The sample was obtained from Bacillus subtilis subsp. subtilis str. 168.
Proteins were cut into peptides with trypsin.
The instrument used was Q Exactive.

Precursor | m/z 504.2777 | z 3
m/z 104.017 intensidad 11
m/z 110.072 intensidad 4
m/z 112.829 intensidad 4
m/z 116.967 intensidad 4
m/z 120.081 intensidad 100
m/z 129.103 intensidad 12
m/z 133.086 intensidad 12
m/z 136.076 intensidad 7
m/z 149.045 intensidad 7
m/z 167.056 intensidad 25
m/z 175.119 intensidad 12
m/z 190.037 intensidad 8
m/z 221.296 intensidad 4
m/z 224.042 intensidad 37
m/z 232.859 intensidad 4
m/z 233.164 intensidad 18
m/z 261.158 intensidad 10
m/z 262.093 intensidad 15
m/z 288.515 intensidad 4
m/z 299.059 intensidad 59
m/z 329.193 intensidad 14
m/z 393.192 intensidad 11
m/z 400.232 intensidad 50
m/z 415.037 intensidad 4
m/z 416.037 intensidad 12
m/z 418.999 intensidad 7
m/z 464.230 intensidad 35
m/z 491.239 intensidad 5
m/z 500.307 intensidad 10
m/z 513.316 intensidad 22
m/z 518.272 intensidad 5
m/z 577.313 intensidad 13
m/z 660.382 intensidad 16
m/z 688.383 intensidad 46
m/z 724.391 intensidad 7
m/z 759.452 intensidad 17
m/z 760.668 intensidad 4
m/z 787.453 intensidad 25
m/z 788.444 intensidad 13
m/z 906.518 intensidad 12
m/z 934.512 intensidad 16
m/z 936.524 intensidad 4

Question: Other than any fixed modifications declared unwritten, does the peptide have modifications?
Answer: Yes. What should be reported: oxidation on M12.

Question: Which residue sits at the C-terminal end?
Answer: Residue: arginine (R).

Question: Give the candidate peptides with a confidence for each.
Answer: DRVFLGVFLAAM(+15.99)R, probability 99%

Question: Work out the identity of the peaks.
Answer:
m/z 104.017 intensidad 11 ?
m/z 110.072 intensidad 4 ?
m/z 112.829 intensidad 4 ?
m/z 116.967 intensidad 4 ?
m/z 120.081 intensidad 100 imm(F)
m/z 129.103 intensidad 12 ?
m/z 133.086 intensidad 12 ?
m/z 136.076 intensidad 7 ?
m/z 149.045 intensidad 7 ?
m/z 167.056 intensidad 25 ?
m/z 175.119 intensidad 12 y_1
m/z 190.037 intensidad 8 ?
m/z 221.296 intensidad 4 ?
m/z 224.042 intensidad 37 ?
m/z 232.859 intensidad 4 ?
m/z 233.164 intensidad 18 ?
m/z 261.158 intensidad 10 ?
m/z 262.093 intensidad 15 ?
m/z 288.515 intensidad 4 ?
m/z 299.059 intensidad 59 ?
m/z 329.193 intensidad 14 y_3-CH4SO
m/z 393.192 intensidad 11 y_3
m/z 400.232 intensidad 50 y_4-CH4SO
m/z 415.037 intensidad 4 ?
m/z 416.037 intensidad 12 ?
m/z 418.999 intensidad 7 ?
m/z 464.230 intensidad 35 y_4
m/z 491.239 intensidad 5 ?
m/z 500.307 intensidad 10 ?
m/z 513.316 intensidad 22 y_5-CH4SO
m/z 518.272 intensidad 5 b_4
m/z 577.313 intensidad 13 y_5
m/z 660.382 intensidad 16 a_6
m/z 688.383 intensidad 46 b_6
m/z 724.391 intensidad 7 y_6
m/z 759.452 intensidad 17 a_7
m/z 760.668 intensidad 4 ?
m/z 787.453 intensidad 25 b_7
m/z 788.444 intensidad 13 ?
m/z 906.518 intensidad 12 a_8
m/z 934.512 intensidad 16 b_8
m/z 936.524 intensidad 4 ?

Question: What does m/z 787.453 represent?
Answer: The signal at m/z 787.453 is annotated b_7: the first 7 residues (DRVFLGV), charge 1+.

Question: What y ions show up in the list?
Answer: y1, y3, y4, y5 and y6.

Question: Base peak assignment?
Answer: The peak at m/z 120.081 is assigned to imm(F), which represents the immonium ion of phenylalanine.